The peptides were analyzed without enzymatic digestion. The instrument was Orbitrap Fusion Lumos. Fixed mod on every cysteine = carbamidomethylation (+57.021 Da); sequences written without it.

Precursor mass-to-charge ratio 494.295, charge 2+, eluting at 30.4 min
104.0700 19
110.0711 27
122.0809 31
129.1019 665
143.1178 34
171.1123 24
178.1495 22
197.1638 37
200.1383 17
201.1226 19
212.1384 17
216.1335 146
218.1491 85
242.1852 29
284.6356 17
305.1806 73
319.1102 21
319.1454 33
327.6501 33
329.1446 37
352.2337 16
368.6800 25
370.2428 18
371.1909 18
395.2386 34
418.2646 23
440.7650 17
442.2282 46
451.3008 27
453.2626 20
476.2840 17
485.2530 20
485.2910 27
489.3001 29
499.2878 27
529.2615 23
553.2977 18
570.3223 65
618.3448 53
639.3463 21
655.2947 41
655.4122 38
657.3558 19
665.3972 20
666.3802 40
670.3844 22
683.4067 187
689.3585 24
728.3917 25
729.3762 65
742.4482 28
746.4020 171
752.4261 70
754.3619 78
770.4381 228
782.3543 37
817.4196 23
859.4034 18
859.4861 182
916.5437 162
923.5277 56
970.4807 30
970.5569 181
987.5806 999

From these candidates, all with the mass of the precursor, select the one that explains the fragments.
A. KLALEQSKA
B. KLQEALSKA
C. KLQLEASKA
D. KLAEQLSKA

Answer: B, KLQEALSKA.

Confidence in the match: 99%
Ion assignments: [(218.1491, "y2"), (305.1806, "y3"), (418.2646, "y4"), (489.3001, "y5"), (618.3448, "y6"), (746.4020, "y7"), (859.4861, "y8"), (242.1852, "b2"), (370.2428, "b3"), (499.2878, "b4"), (570.3223, "b5"), (683.4067, "b6"), (770.4381, "b7"), (200.1383, "y2-H2O"), (201.1226, "y2-NH3"), (728.3917, "y7-H2O"), (729.3762, "y7-NH3"), (352.2337, "b3-H2O"), (553.2977, "b5-NH3"), (665.3972, "b6-H2O"), (666.3802, "b6-NH3"), (752.4261, "b7-H2O"), (440.7650, "b8-H2O++"), (655.4122, "a6"), (742.4482, "a7"), (485.2910, "prec-H2O++"), (987.5806, "prec"), (329.1446, "internal QEA"), (371.1909, "internal LQE"), (442.2282, "internal LQEA")]